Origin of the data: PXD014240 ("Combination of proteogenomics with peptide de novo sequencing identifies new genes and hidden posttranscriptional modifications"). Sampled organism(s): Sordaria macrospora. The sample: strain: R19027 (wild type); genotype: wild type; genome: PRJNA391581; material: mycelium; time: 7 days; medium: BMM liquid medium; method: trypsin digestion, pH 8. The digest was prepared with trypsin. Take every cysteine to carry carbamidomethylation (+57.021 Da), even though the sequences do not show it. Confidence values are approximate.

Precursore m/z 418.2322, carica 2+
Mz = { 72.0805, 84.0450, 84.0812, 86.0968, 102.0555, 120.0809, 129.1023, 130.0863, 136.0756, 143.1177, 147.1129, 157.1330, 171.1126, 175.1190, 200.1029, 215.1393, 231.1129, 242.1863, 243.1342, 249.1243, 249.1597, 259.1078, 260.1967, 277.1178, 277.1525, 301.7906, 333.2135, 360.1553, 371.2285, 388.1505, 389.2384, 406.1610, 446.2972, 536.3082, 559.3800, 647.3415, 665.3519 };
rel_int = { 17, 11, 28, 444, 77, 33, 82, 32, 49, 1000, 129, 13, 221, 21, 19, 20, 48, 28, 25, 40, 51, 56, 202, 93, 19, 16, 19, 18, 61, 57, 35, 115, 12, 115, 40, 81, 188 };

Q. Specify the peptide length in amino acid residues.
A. Its length is 7 residues.

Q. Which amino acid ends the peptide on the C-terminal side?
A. Lysine [K].

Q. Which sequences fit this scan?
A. GLEFELK
Probability correct: 0.99
Runners-up: nothing close

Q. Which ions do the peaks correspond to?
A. 84.0450: imm. E-H2O | 84.0812: imm. K-NH3 | 86.0968: imm. L/I | 102.0555: imm. E | 120.0809: imm. F | 129.1023: y1-H2O | 130.0863: y1-NH3 | 143.1177: a2 | 147.1129: y1 | 171.1126: b2 | 215.1393: int(LE-CO) | 242.1863: y2-H2O | 243.1342: int(LE) | 249.1243: int(EF-CO) | 259.1078: int(EF-H2O) | 260.1967: y2 | 277.1178: int(EF) | 371.2285: y3-H2O | 388.1505: int(EFE-H2O) | 389.2384: y3 | 406.1610: int(EFE) | 536.3082: y4 | 647.3415: y5-H2O | 665.3519: y5

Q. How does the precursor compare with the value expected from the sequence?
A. theoretical_mz=418.2316; error=+1.3 ppm.

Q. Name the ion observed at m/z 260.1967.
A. The peak at m/z 260.1967 is the ion y2, which here means the last 2 residues (LK), charge 1+.